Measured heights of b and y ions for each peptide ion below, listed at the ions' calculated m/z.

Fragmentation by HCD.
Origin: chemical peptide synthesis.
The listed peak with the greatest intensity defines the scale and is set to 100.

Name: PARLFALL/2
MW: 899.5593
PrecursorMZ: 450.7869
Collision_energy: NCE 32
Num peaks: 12
132.102 27 y1
245.186 10 y2
293.179 6 b5^2+
325.198 5 b3
328.698 14 b6^2+
385.240 1 b7^2+
438.282 3 b4
585.351 17 b5
656.388 100 b6
732.477 2 y6
769.472 28 b7
803.514 5 y7

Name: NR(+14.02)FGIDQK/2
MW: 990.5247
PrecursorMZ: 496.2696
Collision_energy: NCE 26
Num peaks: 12
147.113 12 y1
275.171 38 y2
285.167 3 b2
359.188 3 b6^2+
390.198 4 y3
432.235 1 b3
489.257 3 b4
560.304 1 y5
602.341 12 b5
707.372 3 y6
717.368 100 b6
845.426 17 b7

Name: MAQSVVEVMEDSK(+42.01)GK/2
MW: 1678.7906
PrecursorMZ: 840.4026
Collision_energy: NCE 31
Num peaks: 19
147.113 6 y1
203.085 11 b2
204.134 6 y2
331.143 24 b3
374.240 15 y3
418.175 13 b4
461.272 24 y4
517.244 8 b5
576.299 19 y5
616.312 3 b6
705.341 29 y6
745.355 1 b7
836.382 52 y7
844.423 1 b8
935.450 34 y8
1064.493 58 y9
1163.561 100 y10
1262.630 18 y11
1349.662 27 y12

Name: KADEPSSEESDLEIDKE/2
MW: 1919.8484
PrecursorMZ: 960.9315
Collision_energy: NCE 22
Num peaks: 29
200.139 14 b2
276.155 100 y2
315.166 69 b3
391.182 71 y3
444.209 96 b4
504.266 51 y4
628.294 13 b6
633.309 28 y5
644.781 10 b12^2+
709.302 29 b13^2+
715.326 6 b7
739.331 18 y13^2+
746.393 50 y6
765.844 5 b14^2+
844.368 23 b8
887.405 46 b16^2+
896.884 29 y16^2+
948.452 16 y8
973.411 23 b9
1060.443 10 b10
1077.495 20 y9
1175.470 50 b11
1288.554 23 b12
1417.597 42 b13
1477.654 46 y13
1530.681 43 b14
1606.697 22 y14
1645.708 37 b15
1721.724 8 y15

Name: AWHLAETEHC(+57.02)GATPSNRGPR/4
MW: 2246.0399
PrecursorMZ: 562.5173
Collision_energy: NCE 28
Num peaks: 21
258.124 19 b2
395.183 47 b3
437.211 36 y12^3+
478.257 3 y9^2+
506.768 45 y10^2+
508.267 17 b4
513.908 18 y14^3+
538.251 10 b9^2+
556.922 21 y15^3+
579.304 4 b5
580.601 85 y16^3+
586.783 70 y11^2+
618.295 100 y17^3+
655.313 21 y12^2+
663.982 89 y18^3+
719.834 8 y13^2+
770.358 16 y14^2+
834.879 14 y15^2+
870.398 34 y16^2+
926.940 11 y17^2+
938.437 9 b8